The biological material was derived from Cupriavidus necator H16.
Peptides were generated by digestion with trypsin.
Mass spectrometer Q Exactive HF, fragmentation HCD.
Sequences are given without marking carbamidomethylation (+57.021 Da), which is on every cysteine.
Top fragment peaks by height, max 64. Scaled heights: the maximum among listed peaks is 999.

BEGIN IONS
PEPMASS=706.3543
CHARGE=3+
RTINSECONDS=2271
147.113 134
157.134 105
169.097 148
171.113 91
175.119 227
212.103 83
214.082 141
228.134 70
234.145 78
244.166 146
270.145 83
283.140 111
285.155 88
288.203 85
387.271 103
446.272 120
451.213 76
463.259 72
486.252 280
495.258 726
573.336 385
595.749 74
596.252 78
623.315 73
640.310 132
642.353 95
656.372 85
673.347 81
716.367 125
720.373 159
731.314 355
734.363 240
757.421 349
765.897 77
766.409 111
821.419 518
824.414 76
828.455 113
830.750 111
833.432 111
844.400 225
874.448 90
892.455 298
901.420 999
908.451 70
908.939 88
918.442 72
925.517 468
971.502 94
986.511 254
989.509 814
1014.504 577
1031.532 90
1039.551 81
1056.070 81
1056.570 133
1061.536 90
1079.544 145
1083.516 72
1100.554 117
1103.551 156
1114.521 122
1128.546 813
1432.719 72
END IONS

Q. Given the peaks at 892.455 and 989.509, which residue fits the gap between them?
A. Taking the difference yields 97.054, in agreement with proline (P), residue mass 97.053.

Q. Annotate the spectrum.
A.
| m/z | ion |
|---|---|
| 175.12 | y1 |
| 288.20 | y2 |
| 387.27 | y3 |
| 573.34 | y5 |
| 720.37 | y6 |
| 821.42 | y7 |
| 892.46 | y8 |
| 989.51 | y9 |
| 495.26 | y9++ |
| 1103.55 | y10 |
| 731.31 | b6 |
| 844.40 | b7 |
| 901.42 | b8 |
| 451.21 | b8++ |
| 1014.50 | b9 |
| 1128.55 | b10 |
| 656.37 | y6-CH4SO |
| 757.42 | y7-CH4SO |
| 828.46 | y8-CH4SO |
| 874.45 | y8-H2O |
| 925.52 | y9-CH4SO |
| 971.50 | y9-H2O |
| 463.26 | y9-CH4SO++ |
| 486.25 | y9-H2O++ |
| 1039.55 | y10-CH4SO |
| 640.31 | b12-NH3++ |
| 157.13 | a2 |
| 986.51 | a9 |
| 1100.55 | a10 |
| 169.10 | internal-PA |
| 171.11 | internal-LG |
| 212.10 | internal-NP |
| 228.13 | internal-LN |
| 270.15 | internal-PAT |
| 283.14 | internal-NPA |
| 285.16 | internal-GLN |

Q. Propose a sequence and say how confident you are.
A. AIRDCDLGLNPATM(ox)GEVIR
Probability correct: 99%
Runners-up: none close